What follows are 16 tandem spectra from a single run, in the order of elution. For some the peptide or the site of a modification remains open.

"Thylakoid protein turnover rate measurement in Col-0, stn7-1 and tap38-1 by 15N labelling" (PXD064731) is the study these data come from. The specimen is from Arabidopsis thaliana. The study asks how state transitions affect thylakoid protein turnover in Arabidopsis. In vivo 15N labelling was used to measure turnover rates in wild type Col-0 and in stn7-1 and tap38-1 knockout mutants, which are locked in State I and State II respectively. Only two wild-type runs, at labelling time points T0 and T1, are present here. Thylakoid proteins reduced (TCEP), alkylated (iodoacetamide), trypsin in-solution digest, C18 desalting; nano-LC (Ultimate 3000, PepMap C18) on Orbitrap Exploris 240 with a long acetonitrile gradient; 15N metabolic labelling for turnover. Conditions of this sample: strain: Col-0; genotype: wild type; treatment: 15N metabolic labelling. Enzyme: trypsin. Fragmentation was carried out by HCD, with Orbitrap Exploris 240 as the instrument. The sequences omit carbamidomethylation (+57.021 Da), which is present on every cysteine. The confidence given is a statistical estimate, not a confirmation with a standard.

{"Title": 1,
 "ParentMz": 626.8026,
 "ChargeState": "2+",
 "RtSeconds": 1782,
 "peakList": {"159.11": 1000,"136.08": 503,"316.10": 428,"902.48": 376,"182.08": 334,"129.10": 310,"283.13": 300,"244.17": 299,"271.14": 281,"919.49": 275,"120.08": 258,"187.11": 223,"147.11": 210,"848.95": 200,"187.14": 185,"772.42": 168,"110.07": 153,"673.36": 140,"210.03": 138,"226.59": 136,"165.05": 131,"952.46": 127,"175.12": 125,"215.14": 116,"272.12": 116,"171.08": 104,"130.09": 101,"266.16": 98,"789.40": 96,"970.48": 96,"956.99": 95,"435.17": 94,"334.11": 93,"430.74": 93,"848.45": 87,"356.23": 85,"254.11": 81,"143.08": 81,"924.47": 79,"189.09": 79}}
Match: EGM(+15.99)FVK(+42.05)GYTY
Posterior probability: 0.85
Modified residues: oxidation on M3 and trimethylation on K6
Matched intensity: 40%
Order not shown by the fragments: E1-M3, K6-Y8
Fragment annotation: 182.08 y1 | 283.13 y2 | 673.36 y5 | 772.42 y6 | 919.49 y7 | 334.11 b3 | 970.48 b8 | 902.48 y7-NH3 | 316.10 b3-H2O | 789.40 b7-H2O | 952.46 b8-H2O | 120.08 F immonium | 136.08 Y immonium

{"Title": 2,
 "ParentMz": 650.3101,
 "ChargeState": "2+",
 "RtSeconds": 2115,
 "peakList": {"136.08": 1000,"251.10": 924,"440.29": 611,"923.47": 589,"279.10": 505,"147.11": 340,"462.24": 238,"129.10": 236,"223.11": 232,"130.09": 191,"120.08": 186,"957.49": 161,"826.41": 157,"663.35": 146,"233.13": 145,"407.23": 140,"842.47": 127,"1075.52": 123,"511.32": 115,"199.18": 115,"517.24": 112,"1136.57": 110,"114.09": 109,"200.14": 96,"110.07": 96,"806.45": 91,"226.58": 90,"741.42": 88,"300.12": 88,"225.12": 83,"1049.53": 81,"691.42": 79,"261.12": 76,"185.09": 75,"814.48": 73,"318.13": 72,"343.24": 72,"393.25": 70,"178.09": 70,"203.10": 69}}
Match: YSDQN(+0.98)GLQFVK
Posterior probability: 0.85
Modified residues: deamidation on N5
Matched intensity: 44%
Order not shown by the fragments: D3-Q4, G6-Q8, F9-V10
Fragment annotation: 147.11 y1 | 393.25 y3 | 691.42 y6 | 806.45 y7 | 1049.53 y9 | 1136.57 y10 | 251.10 b2 | 129.10 y1-H2O | 130.09 y1-NH3 | 223.11 a2 | 120.08 F immonium | 136.08 Y immonium

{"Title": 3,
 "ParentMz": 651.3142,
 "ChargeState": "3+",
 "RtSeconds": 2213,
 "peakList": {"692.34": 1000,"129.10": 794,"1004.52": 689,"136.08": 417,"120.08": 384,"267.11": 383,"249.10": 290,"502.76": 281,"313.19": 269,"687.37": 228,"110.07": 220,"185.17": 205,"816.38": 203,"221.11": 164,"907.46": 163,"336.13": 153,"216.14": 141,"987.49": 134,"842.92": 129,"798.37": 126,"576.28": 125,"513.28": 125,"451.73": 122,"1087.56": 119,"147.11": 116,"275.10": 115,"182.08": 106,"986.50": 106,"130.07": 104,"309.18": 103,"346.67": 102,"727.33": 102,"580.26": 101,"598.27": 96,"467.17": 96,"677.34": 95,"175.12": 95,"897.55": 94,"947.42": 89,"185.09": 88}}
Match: EHSMIFAMPSKPGEFSR at M+1
Posterior probability: 0.90
Modified residues: none
Matched intensity: 65%
Order not shown by the fragments: E1-H2, S3-I5, F6-A7, S10-K11, P12-S16
Fragment annotation: 175.12 y1 | 692.34 y6 | 346.67 y6²⁺ | 907.46 y8 | 1004.52 y9 | 502.76 y9²⁺ | 677.34 y12²⁺ | 842.92 y15²⁺ | 267.11 b2 | 598.27 b5 | 816.38 b7 | 947.42 b8 | 986.50 y9-H2O | 987.49 y9-NH3 | 249.10 b2-H2O | 336.13 b3-H2O | 467.17 b4-H2O | 580.26 b5-H2O | 727.33 b6-H2O | 798.37 b7-H2O | 185.09 internal PS | 216.14 internal SK | 313.19 internal PSK | 110.07 H immonium | 120.08 F immonium

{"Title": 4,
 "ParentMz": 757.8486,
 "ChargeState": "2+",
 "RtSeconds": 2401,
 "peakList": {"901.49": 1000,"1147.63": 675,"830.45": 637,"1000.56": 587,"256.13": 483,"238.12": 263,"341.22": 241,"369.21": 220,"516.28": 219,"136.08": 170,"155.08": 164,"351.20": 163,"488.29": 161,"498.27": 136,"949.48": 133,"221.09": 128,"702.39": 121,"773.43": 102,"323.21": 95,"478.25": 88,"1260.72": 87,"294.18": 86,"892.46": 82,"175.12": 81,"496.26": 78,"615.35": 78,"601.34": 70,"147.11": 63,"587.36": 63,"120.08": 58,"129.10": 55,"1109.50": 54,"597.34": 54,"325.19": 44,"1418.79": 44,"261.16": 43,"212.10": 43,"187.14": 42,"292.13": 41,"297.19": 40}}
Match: YGANCGPEAVW(+15.99)FK
Posterior probability: 0.40
Fragment annotation: 147.11 y1 | 294.18 y2 | 496.26 y3 | 892.46 y7 | 949.48 y8 | 1109.50 y9 | 221.09 b2 | 292.13 b3 | 129.10 y1-H2O | 478.25 y3-H2O | 120.08 F immonium | 136.08 Y immonium

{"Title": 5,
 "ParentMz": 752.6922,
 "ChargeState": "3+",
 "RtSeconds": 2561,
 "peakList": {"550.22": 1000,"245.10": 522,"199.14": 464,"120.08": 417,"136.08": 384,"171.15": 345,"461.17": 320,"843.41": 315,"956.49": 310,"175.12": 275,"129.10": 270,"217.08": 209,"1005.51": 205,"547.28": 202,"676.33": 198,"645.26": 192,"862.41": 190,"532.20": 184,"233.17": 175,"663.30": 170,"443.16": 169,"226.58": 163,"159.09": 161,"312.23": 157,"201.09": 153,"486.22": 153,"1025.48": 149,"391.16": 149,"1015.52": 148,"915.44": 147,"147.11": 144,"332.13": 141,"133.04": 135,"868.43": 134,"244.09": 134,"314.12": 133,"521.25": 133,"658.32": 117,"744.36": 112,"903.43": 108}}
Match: FITKEEEPEQYWQ(+0.98)SVGER
Posterior probability: 0.90
Modified residues: deamidation on Q13
Matched intensity: 25%
Order not shown by the fragments: F1-Q10, S14-E17
Fragment annotation: 175.12 y1 | 547.28 y5 | 676.33 y6 | 862.41 y7 | 1025.48 y8 | 658.32 y6-H2O | 233.17 a2 | 120.08 F immonium | 136.08 Y immonium | 159.09 W immonium

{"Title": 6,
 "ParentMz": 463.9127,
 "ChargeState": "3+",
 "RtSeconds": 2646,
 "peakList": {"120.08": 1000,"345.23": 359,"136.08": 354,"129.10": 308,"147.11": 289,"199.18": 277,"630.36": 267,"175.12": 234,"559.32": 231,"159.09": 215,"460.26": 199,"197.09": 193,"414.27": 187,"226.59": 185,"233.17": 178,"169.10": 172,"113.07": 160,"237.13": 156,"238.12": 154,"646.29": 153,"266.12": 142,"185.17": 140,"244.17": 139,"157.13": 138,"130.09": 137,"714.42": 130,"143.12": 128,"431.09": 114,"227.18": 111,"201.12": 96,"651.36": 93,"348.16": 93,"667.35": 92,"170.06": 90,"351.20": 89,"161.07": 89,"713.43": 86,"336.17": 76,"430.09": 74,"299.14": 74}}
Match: M(+15.99)ISPSNIAVDIGR at M+1
Posterior probability: 0.98
Modified residues: oxidation on M1
Matched intensity: 22%
Order not shown by the fragments: M1-S3, P4-N6, I11-G12
Fragment annotation: 175.12 y1 | 345.23 y3 | 460.26 y4 | 559.32 y5 | 630.36 y6 | 348.16 b3 | 646.29 b6 | 299.14 internal PSN

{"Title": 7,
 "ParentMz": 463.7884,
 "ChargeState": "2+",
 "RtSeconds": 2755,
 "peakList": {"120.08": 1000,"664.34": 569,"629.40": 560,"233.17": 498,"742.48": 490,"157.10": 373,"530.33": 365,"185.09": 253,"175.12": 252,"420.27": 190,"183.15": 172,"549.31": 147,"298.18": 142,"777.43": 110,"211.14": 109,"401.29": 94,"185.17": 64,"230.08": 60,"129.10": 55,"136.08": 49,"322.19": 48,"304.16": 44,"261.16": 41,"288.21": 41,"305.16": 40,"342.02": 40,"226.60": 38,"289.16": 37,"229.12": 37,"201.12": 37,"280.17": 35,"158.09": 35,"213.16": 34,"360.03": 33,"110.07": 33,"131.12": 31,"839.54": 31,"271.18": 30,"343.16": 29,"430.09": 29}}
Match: SPLVELLR
Posterior probability: 0.99
Modified residues: none
Matched intensity: 53%
Order not shown by the fragments: none
Fragment annotation: 175.12 y1 | 288.21 y2 | 401.29 y3 | 530.33 y4 | 629.40 y5 | 742.48 y6 | 839.54 y7 | 420.27 y7²⁺ | 185.09 b2 | 298.18 b3 | 158.09 y1-NH3 | 271.18 y2-NH3 | 280.17 b3-H2O | 157.10 a2 | 183.15 internal PL-CO | 185.17 internal LV-CO | 201.12 internal VE-CO | 211.14 internal PL | 213.16 internal LV | 229.12 internal VE

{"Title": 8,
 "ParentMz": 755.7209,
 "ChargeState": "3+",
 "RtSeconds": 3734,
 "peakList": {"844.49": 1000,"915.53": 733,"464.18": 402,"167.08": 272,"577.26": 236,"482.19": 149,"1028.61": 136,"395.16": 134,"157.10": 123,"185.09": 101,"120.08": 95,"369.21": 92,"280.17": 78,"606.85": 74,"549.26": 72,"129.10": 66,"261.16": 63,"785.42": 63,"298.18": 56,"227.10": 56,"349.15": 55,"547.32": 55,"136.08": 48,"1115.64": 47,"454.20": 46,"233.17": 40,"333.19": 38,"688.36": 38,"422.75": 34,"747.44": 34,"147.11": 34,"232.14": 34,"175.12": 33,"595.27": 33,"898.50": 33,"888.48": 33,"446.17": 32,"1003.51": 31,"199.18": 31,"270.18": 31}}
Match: GKPAEYLQFDLDSLDQNLAK
Posterior probability: 0.30
Alternatives: GKPAEYLQFDIDSLDQNLAK (0.30)
Leucine and isoleucine cannot be told apart here.
Fragment annotation (top candidate): 147.11 y1 | 688.36 y6 | 888.48 y8 | 1003.51 y9 | 129.10 y1-H2O | 120.08 F immonium | 136.08 Y immonium

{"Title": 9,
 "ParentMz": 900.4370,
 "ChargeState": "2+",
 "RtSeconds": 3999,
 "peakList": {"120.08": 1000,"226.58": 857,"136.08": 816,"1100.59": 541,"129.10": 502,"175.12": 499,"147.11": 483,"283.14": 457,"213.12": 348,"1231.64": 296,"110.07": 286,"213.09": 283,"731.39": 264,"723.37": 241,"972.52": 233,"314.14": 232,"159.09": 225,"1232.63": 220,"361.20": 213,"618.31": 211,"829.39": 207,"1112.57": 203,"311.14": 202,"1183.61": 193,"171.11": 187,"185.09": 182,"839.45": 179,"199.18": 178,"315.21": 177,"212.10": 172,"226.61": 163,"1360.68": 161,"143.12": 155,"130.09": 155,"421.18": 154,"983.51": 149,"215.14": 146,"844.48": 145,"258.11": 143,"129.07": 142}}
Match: FYEQMGAQILQEWR at M+1
Posterior probability: 0.85
Alternatives: FYEQ(+0.98)MGAQILQEWR (0.10)
The extra dalton could be deamidation or an isotope peak.
Modified residues: none
Matched intensity: 45%
Order not shown by the fragments: F1-Y2, E3-Q4, G6-A7, Q11-E12
Fragment annotation (top candidate): 175.12 y1 | 361.20 y2 | 618.31 y4 | 731.39 y5 | 844.48 y6 | 972.52 y7 | 1100.59 y9 | 1231.64 y10 | 311.14 b2 | 283.14 a2 | 129.07 internal GA | 120.08 F immonium | 136.08 Y immonium | 159.09 W immonium

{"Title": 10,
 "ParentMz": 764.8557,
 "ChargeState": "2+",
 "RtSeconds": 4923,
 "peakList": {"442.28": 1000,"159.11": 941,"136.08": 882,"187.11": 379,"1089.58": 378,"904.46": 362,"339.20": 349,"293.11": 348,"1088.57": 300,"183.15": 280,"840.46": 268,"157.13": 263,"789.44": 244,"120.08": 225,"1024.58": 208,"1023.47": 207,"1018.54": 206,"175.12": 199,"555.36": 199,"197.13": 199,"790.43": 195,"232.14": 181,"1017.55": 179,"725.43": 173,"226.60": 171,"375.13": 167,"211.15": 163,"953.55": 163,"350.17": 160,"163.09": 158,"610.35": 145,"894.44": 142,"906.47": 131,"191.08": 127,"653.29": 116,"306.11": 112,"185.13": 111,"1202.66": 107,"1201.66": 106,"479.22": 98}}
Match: (+43.01)-FDSLEQLDEFSR
Posterior probability: 0.35
Fragment annotation: 175.12 y1 | 653.29 y5 | 894.44 y7 | 1023.47 y8 | 191.08 b1 | 306.11 b2 | 375.13 b3-H2O | 163.09 a1 | 120.08 F immonium

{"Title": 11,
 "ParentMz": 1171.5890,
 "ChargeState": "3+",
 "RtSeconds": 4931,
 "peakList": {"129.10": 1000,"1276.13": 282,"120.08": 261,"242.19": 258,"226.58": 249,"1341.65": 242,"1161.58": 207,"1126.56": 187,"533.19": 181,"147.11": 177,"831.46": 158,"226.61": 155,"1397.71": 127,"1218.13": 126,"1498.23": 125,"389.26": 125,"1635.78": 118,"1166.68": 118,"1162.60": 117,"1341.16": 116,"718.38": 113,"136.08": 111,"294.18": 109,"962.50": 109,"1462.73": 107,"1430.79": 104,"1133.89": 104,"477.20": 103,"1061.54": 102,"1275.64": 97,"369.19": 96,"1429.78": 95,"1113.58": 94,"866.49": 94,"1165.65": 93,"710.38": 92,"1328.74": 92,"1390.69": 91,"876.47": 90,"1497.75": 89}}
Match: LKFEAELMDLAEQQDSSFTYSIVRPTAFFK at M+1
Posterior probability: 0.99
Modified residues: none
Matched intensity: 70%
Order not shown by the fragments: L1-K2, A5-E6, A11-E12, Q13-F18, S21-V23, P25-F28
Fragment annotation: 147.11 y1 | 294.18 y2 | 710.38 y6 | 866.49 y7 | 1165.65 y10 | 1328.74 y11 | 1429.78 y12 | 1061.54 y18²⁺ | 1161.58 y20²⁺ | 1218.13 y21²⁺ | 1275.64 y22²⁺ | 1341.16 y23²⁺ | 1397.71 y24²⁺ | 1497.75 y26²⁺ | 1635.78 y28²⁺ | 242.19 b2 | 389.26 b3 | 718.38 b6 | 831.46 b7 | 962.50 b8 | 1390.69 b12 | 129.10 y1-H2O | 477.20 internal FEAE | 120.08 F immonium | 136.08 Y immonium | 1341.65 y23²⁺ isotope | 1430.79 y12 isotope

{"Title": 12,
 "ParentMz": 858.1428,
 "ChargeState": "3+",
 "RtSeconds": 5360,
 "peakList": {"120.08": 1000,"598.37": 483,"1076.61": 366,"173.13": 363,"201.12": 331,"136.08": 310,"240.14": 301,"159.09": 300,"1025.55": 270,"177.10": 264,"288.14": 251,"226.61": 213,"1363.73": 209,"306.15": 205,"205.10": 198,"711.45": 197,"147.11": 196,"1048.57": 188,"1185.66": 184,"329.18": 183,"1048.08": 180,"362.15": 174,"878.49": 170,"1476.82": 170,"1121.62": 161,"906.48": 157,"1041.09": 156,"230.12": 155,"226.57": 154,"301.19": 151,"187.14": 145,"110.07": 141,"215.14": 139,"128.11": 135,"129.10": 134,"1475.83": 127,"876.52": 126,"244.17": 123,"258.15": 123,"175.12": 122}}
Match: VTGAFGFITSIISCYQ(+0.98)LLPTRPK at M+2
Posterior probability: 0.65
Alternatives: VTGAFGFITSIISCYQLLPTRPK at M+3 (0.25)
The extra dalton could be deamidation or an isotope peak.
Fragment annotation (top candidate): 147.11 y1 | 244.17 y2 | 598.37 y5 | 711.45 y6 | 1048.08 y18²⁺ | 1121.62 y19²⁺ | 201.12 b2 | 258.15 b3 | 329.18 b4 | 129.10 y1-H2O | 240.14 b3-H2O | 173.13 a2 | 301.19 a4 | 177.10 internal FG-CO | 187.14 internal IT-CO | 205.10 internal FG | 215.14 internal IT | 230.12 internal TGA | 120.08 F immonium | 136.08 Y immonium

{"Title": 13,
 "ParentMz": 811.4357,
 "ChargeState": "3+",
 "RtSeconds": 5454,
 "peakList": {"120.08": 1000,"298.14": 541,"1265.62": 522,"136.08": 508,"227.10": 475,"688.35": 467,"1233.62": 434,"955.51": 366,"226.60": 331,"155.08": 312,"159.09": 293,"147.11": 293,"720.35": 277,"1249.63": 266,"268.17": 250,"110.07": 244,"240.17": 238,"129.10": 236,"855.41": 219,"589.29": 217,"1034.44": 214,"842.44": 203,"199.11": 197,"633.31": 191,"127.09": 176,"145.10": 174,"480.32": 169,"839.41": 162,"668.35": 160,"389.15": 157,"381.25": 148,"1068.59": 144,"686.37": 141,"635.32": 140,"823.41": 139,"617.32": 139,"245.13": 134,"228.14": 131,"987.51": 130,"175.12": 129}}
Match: WAM(+15.99)LAVPGILVPEALGYGNW(+31.99)VK
Posterior probability: 0.30
Alternatives: W(+15.99)AMLAVPGILVPEALGYGNW(+31.99)VK (0.05)
The fragments leave the site open.
Fragment annotation (top candidate): 147.11 y1 | 635.32 y5 | 855.41 y7 | 1265.62 y11 | 633.31 y11²⁺ | 589.29 b5 | 688.35 b6 | 842.44 b8 | 955.51 b9 | 1068.59 b10 | 129.10 y1-H2O | 268.17 internal AVP | 298.14 internal PEA | 381.25 internal LAVP | 480.32 internal PGILV | 136.08 Y immonium | 159.09 W immonium

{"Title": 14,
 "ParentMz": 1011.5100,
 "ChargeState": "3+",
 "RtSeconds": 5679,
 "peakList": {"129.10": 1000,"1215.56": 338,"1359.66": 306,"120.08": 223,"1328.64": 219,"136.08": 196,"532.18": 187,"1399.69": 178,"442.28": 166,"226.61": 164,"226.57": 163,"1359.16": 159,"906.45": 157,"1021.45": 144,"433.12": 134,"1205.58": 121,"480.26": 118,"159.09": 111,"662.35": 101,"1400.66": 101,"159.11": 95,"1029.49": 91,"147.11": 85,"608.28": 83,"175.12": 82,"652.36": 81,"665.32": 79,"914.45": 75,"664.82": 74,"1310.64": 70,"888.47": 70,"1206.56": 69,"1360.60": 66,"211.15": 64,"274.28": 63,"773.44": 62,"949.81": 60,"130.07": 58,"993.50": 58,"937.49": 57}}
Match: SVKPPIFSCFGDIALAIGEDFDKYWR at M+1
Posterior probability: 0.90
Modified residues: only the fixed ones
Matched intensity: 51%
Order not shown by the fragments: S1-K3, P5-I6, F7-G11, D12-L15, F21-D22, K23-W25
Fragment annotation: 175.12 y1 | 652.36 y4 | 914.45 y6 | 1029.49 y7 | 1215.56 y9 | 608.28 y9²⁺ | 1328.64 y10 | 664.82 y10²⁺ | 1399.69 y11 | 906.45 y15²⁺ | 1205.58 y20²⁺ | 1310.64 y22²⁺ | 1359.16 y23²⁺ | 937.49 b18²⁺ | 993.50 b19-NH3²⁺ | 159.11 a2 | 211.15 internal PI | 120.08 F immonium | 136.08 Y immonium | 159.09 W immonium | 665.32 y10²⁺ isotope | 1359.66 y23²⁺ isotope

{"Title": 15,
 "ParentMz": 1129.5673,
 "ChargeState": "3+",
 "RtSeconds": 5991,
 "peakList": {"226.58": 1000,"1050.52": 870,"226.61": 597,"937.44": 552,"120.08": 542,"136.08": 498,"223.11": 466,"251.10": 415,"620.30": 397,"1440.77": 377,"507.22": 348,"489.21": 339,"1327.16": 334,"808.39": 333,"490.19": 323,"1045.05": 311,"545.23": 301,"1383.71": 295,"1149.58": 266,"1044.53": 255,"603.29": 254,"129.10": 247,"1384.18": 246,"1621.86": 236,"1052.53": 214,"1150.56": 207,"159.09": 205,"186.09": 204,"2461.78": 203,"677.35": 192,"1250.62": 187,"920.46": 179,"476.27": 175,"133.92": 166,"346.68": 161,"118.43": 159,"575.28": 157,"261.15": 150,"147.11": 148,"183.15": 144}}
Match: SYANALISSFEDPEKILEQTVIEMNSDLTK at M+1
Posterior probability: 0.85
Modified residues: none
Matched intensity: 62%
Order not shown by the fragments: S1-Y2, A3-A5, S8-D12, P13-Q19, N25-S26, D27-T29
Fragment annotation: 147.11 y1 | 476.27 y4 | 677.35 y6 | 808.39 y7 | 937.44 y8 | 1050.52 y9 | 1149.58 y10 | 575.28 y10²⁺ | 1250.62 y11 | 1044.53 y18²⁺ | 1327.16 y23²⁺ | 1383.71 y24²⁺ | 251.10 b2 | 507.22 b5 | 620.30 b6 | 129.10 y1-H2O | 489.21 b5-H2O | 490.19 b5-NH3 | 603.29 b6-NH3 | 223.11 a2 | 186.09 internal AN | 120.08 F immonium | 136.08 Y immonium

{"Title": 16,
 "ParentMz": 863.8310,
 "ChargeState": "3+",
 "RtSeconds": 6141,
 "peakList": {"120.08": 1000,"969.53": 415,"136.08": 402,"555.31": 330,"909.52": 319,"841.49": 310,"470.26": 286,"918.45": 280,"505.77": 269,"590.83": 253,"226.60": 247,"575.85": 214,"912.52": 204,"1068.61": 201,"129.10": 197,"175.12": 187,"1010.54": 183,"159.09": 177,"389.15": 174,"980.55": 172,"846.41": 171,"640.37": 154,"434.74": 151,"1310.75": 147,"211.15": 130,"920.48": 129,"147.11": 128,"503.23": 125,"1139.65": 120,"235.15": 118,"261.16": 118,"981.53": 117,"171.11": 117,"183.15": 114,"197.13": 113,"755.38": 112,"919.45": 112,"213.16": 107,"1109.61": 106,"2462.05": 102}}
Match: HNIYNILAAVAVGIAVGAPLEDIVR at M+1
Posterior probability: 0.99
Modified residues: none
Matched intensity: 50%
Order not shown by the fragments: H1-I6, G13-I14, P19-V24
Fragment annotation: 175.12 y1 | 841.49 y7 | 912.52 y8 | 969.53 y9 | 1068.61 y10 | 1139.65 y11 | 755.38 b6 | 434.74 b7²⁺ | 470.26 b8²⁺ | 1010.54 b9 | 505.77 b9²⁺ | 1109.61 b10 | 555.31 b10²⁺ | 590.83 b11²⁺ | 640.37 b12²⁺ | 171.11 internal AV | 183.15 internal PL-CO | 211.15 internal PL | 213.16 internal IV | 136.08 Y immonium